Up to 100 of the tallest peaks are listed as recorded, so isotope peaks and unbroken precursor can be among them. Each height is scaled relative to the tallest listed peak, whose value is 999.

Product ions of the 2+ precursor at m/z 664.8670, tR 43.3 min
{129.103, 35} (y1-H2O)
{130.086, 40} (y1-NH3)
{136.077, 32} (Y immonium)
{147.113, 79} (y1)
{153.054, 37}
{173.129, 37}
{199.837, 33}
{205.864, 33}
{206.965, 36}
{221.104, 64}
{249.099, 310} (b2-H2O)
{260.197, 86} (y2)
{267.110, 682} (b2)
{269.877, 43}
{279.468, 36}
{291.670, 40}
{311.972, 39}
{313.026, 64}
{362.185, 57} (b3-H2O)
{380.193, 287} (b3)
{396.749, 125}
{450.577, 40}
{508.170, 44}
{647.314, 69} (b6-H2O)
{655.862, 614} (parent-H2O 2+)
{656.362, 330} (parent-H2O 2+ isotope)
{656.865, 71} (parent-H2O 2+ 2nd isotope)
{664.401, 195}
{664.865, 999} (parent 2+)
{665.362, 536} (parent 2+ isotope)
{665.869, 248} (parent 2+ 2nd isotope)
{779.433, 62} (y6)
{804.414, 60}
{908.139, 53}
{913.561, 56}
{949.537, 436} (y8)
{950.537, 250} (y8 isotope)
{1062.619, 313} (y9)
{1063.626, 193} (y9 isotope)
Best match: EHLGLDQYIIK (high, 99%)
Formula: C61H97N15O18; Protein: Calcium uptake protein 1, mitochondrial (MICU1, Q9BPX6); Precursor neutral mass: 1327.719 Da; Order not shown by the fragments: E1-H2, G4-L5, D6-I9

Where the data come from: Organism of origin: Homo sapiens. Fragmentation: HCD.